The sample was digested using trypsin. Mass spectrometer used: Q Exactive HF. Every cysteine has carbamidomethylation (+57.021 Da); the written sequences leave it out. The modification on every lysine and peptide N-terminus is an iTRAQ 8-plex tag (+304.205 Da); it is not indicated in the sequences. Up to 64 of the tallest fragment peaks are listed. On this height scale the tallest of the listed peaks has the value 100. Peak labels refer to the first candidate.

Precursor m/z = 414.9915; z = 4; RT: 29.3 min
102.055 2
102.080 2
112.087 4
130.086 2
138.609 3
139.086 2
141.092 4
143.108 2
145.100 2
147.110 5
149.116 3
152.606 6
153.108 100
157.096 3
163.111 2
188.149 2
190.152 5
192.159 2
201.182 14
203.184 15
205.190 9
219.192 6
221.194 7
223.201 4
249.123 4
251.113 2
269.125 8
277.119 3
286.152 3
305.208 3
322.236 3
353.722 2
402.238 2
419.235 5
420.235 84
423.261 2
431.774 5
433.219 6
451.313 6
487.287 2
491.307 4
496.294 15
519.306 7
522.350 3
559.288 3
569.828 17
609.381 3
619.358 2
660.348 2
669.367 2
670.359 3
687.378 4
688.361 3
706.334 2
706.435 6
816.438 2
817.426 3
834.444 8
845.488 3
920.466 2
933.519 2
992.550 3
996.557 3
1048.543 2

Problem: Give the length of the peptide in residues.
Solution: Number of residues: 9.

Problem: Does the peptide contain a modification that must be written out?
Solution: None to report.

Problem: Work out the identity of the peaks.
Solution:
451.313 y1 +K
522.350 y2 +A
609.381 y3 +S
706.435 y4 +P
353.722 y4^2
431.774 y5^2 +R
496.294 y6^2 +E
569.828 y7^2 +F
619.358 y8^2 +V
420.235 b1 +D
519.306 b2 +V
423.261 y5-NH3^2
487.287 y6-H2O^2
933.519 b5-H2O
559.288 b7-H2O^2
491.307 a2
433.219 int(FER)
102.055 immonium E
112.087 immonium R-NH3
305.208 tag ion

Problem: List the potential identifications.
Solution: DVFERPSAK, 0.99

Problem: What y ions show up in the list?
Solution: y1, y2, y3, y4, y5, y6, y7 and y8.